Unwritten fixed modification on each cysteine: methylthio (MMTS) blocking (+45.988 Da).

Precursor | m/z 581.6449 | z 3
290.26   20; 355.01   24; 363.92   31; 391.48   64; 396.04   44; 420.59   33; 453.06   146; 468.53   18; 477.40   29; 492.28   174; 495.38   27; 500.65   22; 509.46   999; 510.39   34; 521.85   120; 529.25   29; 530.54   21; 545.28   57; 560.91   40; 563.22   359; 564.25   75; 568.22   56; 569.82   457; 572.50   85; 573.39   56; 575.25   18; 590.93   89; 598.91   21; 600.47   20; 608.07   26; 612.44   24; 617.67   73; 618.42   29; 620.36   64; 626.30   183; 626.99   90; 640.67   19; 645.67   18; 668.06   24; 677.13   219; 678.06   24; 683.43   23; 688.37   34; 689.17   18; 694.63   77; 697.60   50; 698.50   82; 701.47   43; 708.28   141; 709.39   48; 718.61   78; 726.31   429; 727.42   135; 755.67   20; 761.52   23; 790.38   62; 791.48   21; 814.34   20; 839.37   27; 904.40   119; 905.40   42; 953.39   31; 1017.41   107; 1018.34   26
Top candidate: HIQQLGLNLYATTDR
P(correct): 99%
Alternative assignments: none
Molecular formula: C76H123N23O24
Monoisotopic mass: 1741.9111 Da
Precursor mass error: +1.0 ppm
Explained intensity: 61%
Source protein: Uncharacterized protein (BEMITA_LOCUS8091, A0A9P0AEW0)
Position in protein: 98-112
Species: Bemisia tabaci
Neutral mass: 1741.913 Da
Assigned peaks: 492.28: y4, 563.22: y5, 726.31: y6, 839.37: y7, 953.39: y8, 477.40: y8++, 620.36: b5, 790.38: b7, 904.40: b8, 453.06: b8++, 1017.41: b9, 509.46: b9++, 590.93: b10++, 626.30: b11++, 545.28: y5-H2O, 708.28: y6-H2O, 677.13: b12++ or b6, 564.25: y5 isotope, 709.39: y6-H2O isotope, 791.48: b7 isotope, 905.40: b8 isotope, 1018.34: b9 isotope

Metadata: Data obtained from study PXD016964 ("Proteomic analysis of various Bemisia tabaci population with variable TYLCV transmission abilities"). The biological material was derived from Bemisia tabaci. Experimental condition: material: whole adult insects; medium: cotton seedlings. Digested with trypsin. Which instrument? LTQ Orbitrap Velos. Fragment m/z values are accurate only to about 0.5.